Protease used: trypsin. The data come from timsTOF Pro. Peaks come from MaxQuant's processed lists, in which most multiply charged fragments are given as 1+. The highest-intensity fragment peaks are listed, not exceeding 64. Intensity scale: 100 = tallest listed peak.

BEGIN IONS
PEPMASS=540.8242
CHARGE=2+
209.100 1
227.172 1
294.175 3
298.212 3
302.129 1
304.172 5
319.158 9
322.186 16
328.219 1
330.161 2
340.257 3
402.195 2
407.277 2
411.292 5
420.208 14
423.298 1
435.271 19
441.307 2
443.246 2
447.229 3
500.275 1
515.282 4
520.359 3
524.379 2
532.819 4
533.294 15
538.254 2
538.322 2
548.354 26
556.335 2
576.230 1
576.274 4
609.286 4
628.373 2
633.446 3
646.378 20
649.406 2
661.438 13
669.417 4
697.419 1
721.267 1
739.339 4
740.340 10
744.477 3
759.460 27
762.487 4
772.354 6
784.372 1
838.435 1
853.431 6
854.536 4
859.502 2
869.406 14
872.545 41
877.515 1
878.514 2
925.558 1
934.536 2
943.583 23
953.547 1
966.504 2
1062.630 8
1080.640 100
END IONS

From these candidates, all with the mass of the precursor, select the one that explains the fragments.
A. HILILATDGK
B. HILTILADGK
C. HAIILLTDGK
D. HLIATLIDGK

HAIILLTDGK, option C. Matched b and y fragment ions: 7 for A, 5 for B, 15 for C and 8 for D.

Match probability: 99%
Assigned peaks: 209.100 is b2; 298.212 is AII internal; 304.172 is b3-H2O; 319.158 is y3; 322.186 is b3; 340.257 is IIL internal; 402.195 is y4-H2O; 407.277 is a4; 420.208 is y4; 435.271 is b4; 441.307 is ILLT internal; 443.246 is LLTD internal; 515.282 is y5-H2O; 520.359 is a5; 533.294 is y5; 548.354 is b5; 628.373 is y6-H2O; 633.446 is a6; 646.378 is y6; 661.438 is b6; 744.477 is b7-H2O; 759.460 is y7; 762.487 is b7; 854.536 is y8-H2O; 859.502 is b8-H2O; 872.545 is y8; 877.515 is b8; 925.558 is y9-H2O; 934.536 is b9; 943.583 is y9; 1080.640 is precursor